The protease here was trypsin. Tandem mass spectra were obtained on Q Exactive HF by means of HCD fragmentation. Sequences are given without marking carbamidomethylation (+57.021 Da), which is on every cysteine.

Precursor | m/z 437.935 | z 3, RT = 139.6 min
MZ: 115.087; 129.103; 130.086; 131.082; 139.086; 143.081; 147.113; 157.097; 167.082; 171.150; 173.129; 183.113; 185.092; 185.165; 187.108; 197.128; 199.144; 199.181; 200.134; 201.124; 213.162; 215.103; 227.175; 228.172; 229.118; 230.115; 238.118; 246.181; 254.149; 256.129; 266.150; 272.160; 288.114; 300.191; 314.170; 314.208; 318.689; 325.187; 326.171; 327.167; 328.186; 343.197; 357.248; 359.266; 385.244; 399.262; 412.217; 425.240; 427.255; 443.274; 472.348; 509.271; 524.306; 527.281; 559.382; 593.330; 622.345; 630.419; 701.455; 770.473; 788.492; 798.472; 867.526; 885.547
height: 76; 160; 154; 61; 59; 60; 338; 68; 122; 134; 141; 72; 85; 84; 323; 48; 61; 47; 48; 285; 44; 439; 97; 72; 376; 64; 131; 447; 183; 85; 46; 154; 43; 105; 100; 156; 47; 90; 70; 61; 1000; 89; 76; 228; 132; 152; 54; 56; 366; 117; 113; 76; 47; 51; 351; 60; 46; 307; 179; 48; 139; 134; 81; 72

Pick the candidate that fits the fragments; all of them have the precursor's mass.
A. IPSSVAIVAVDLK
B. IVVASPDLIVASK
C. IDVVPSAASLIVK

Candidate C: IDVVPSAASLIVK. In terms of matched b and y ions, the counts are 1 for A, 3 for B and 14 for C.

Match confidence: very strong
Fragment assignments: {"y1": 147.113, "y2": 246.181, "y3": 359.266, "y4": 472.348, "y5": 559.382, "y6": 630.419, "y7": 701.455, "y8": 788.492, "y9": 885.547, "y9 2+": 443.274, "b2": 229.118, "b3": 328.186, "b4": 427.255, "b5": 524.306, "y1-H2O": 129.103, "y1-NH3": 130.086, "y2-H2O": 228.172, "y8-H2O": 770.473, "y9-H2O": 867.526, "b6-H2O": 593.330, "a2": 201.124, "a3": 300.191, "a4": 399.262, "int AA-CO": 115.087, "int AA": 143.081, "int PS-CO": 157.097, "int PS-H2O": 167.082, "int VV-CO": 171.150, "int PS": 185.092, "int DV-CO": 187.108, "int VP": 197.128, "int VV": 199.144, "int LI-CO": 199.181, "int DV": 215.103, "int LI": 227.175, "int SAA": 230.115, "int PSA-H2O": 238.118, "int ASL-H2O": 254.149, "int PSA": 256.129, "int ASL": 272.160, "int DVV": 314.170, "int SLI": 314.208, "int PSAA": 327.167, "int AASL": 343.197, "int ASLI": 385.244, "int PSAASL": 527.281}